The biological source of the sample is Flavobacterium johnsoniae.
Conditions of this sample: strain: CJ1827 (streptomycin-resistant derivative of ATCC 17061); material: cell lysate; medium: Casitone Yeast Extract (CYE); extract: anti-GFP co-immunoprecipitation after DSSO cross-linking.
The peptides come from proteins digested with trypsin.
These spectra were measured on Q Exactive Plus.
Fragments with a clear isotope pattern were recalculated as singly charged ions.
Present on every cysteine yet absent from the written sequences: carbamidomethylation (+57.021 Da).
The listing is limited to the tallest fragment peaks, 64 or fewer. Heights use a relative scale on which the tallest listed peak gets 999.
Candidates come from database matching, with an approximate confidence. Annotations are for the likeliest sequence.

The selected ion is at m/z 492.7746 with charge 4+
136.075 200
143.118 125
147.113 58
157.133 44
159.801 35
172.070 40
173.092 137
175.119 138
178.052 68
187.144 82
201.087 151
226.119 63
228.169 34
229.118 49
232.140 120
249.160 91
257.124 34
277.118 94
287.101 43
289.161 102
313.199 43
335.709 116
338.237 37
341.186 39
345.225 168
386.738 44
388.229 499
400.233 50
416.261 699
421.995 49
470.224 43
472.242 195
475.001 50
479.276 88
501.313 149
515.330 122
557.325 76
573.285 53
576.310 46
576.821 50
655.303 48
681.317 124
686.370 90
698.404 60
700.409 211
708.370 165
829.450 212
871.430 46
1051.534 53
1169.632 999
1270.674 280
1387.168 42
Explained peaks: 175.119: y1+, 229.118: b2+, 232.140: y2+, 345.225: y3+, 400.233: b7++, 416.261: y4+, 470.224: int(PDKE), 472.242: b4+, 479.276: y9++, 515.330: y5+, 576.310: y11-H2O++, 655.303: int(PDKENA), 698.404: b6+, 700.409: y7+, 829.450: y8+, 1169.632: y11+, 1270.674: y12+
What it could be:
#1 IDKDIITPDKENAVALGR: 50%
#2 LDKDIITPDKENAVALGR: 50%
Precursor neutral mass: 1967.069 Da